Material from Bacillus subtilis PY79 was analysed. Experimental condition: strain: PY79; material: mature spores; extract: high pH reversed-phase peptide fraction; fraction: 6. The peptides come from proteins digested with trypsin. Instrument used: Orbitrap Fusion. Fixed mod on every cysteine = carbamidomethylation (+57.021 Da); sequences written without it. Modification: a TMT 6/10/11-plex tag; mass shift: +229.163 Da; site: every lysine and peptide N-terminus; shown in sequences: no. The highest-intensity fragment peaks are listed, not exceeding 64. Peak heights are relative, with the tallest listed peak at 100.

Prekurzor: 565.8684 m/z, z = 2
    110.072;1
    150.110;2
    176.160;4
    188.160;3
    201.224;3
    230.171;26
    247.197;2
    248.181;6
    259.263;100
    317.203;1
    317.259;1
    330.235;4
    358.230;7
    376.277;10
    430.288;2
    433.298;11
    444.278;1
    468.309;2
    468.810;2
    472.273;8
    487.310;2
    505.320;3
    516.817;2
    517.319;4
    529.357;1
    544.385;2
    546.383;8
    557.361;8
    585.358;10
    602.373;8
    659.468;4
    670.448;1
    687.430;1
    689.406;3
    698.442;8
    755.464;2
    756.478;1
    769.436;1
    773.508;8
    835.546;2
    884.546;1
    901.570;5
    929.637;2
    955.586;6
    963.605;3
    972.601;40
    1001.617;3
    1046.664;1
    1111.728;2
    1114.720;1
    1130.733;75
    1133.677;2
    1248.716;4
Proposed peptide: AGNLLGK
How sure: 0.98
Mods: only the fixed ones; Elemental formula: C45[13C]8H93N11[15N]2O13; Monoisotopic mass: 1129.7225 Da; Precursor mass error: -0.2 ppm; Share of listed intensity explained: 46%; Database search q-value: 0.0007; Source protein: Glycerol-3-phosphate dehydrogenase [NAD(P)+] (gpsA, P46919); Location: 260-266; Neutral mass: 1129.722 Da
Matched peaks: 230.171 -> whole tag; 330.235 -> y4²⁺; 358.230 -> b2; 376.277 -> y1; 433.298 -> y2; 444.278 -> a3; 472.273 -> b3; 529.357 -> y3-NH3; 546.383 -> y3; 557.361 -> prec-NH3²⁺; 585.358 -> b4; 659.468 -> y4; 670.448 -> a5; 698.442 -> b5; 755.464 -> b6; 756.478 -> y5-NH3; 773.508 -> y5; 1130.733 -> prec